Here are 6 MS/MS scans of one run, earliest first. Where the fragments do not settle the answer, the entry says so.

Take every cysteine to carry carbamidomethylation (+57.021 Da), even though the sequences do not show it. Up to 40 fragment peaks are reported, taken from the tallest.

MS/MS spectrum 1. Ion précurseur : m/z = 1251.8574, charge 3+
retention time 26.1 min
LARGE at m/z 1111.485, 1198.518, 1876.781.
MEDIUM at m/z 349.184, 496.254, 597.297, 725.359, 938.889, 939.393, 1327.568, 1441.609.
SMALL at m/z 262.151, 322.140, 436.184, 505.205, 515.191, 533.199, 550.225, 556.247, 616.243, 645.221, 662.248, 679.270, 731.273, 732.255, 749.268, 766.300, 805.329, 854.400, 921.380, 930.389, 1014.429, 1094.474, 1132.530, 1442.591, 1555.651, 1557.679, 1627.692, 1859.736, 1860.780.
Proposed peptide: unassigned

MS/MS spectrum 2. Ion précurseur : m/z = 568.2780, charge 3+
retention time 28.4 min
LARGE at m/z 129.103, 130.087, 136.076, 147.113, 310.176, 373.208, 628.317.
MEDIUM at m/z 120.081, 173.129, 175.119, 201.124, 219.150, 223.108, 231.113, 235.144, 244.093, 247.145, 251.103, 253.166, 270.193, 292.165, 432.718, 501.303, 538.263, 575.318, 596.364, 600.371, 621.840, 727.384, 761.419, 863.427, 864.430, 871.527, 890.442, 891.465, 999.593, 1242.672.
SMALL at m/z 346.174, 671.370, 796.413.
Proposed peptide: unassigned

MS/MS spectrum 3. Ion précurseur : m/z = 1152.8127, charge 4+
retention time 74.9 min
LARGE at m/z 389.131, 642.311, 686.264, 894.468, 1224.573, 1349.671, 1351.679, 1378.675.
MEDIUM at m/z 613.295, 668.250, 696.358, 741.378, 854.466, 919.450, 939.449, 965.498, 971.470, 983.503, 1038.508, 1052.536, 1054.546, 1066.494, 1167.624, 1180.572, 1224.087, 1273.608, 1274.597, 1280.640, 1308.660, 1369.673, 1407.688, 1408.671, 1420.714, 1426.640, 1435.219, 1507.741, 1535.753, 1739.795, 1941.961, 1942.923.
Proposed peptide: not identified

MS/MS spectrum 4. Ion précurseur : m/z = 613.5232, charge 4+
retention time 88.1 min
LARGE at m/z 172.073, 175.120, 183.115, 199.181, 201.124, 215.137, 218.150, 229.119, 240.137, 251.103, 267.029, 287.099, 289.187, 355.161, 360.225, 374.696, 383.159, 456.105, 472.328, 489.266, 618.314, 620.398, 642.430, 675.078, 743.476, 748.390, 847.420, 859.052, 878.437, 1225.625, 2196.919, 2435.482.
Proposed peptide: unassigned

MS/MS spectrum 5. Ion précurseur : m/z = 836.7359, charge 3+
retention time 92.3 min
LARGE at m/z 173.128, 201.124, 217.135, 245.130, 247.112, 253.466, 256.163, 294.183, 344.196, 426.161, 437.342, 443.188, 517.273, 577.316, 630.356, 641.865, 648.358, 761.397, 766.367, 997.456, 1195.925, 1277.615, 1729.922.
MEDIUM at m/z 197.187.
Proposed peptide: GGDNVASMALALMDGGSSLMLANNAK
Confidence in the match: 60%
Close rivals: anything else (confidence 40%)
Peak annotations: 761.397 is y7 | 517.273 is y5 | 630.356 is y6 | 217.135 is internal LM-CO | 1277.615 is y13 | 443.188 is b5 | 245.130 is internal LM | 426.161 is b5-NH3 | 256.163 is internal ALA | 201.124 is y2-NH3

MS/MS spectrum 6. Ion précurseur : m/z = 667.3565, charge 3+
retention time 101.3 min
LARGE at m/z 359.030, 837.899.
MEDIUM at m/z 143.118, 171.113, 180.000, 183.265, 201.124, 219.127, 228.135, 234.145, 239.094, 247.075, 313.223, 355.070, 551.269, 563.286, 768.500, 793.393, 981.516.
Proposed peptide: GLGLVPNTVQEVLEWMSK
Confidence in the match: 90%
PTMs: none
Theoretical neutral mass: 1999.0448 Da
Error: +1.4 ppm
Bonds covered: 5 of 17
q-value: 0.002
Peak annotations: 551.269 is y4 | 143.118 is a2 | 793.393 is y6 | 234.145 is y2 | 228.135 is b3 | 171.113 is b2

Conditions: Apparently 1 µg total protein injected on a Q Exactive with a 12 cm column at room temperature; acetic acid may have been used in extraction. Protease for the digest: trypsin. The method of fragmentation was HCD.